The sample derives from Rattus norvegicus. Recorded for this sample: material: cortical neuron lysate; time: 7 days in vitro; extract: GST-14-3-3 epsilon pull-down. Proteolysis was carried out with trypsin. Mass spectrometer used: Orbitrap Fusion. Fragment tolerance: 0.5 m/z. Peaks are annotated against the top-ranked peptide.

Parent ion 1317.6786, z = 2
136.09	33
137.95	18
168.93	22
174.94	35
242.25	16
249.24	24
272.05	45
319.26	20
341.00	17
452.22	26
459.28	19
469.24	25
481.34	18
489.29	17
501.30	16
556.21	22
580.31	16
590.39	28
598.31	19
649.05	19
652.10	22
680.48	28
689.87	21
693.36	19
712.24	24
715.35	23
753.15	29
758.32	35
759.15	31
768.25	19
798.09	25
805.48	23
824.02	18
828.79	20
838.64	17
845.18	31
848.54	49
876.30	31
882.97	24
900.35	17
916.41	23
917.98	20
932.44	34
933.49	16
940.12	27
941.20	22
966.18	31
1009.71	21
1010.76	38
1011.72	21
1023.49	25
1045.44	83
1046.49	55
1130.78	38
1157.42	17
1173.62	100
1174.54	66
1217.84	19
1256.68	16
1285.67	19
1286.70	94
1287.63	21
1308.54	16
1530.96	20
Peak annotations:
174.94,y1
489.29,y4
590.39,y5
758.32,y7
845.18,y8
876.30,b8
932.44,y9
933.49,y9 isotope
1045.44,y10
1046.49,y10 isotope
1173.62,y11
1174.54,y11 isotope
1286.70,y12
1287.63,y12 isotope
1308.54,prec-H2O++
Peptide candidates: {"FNGNTLDNDIMLIKLSSPATLNSR": "almost certain, 98%"}
Chemical formula: C113H188N32O38S
Matched intensity: 37%
Bonds covered: 10 of 23
From protein: Trypsin (P00761)
Location: 84-107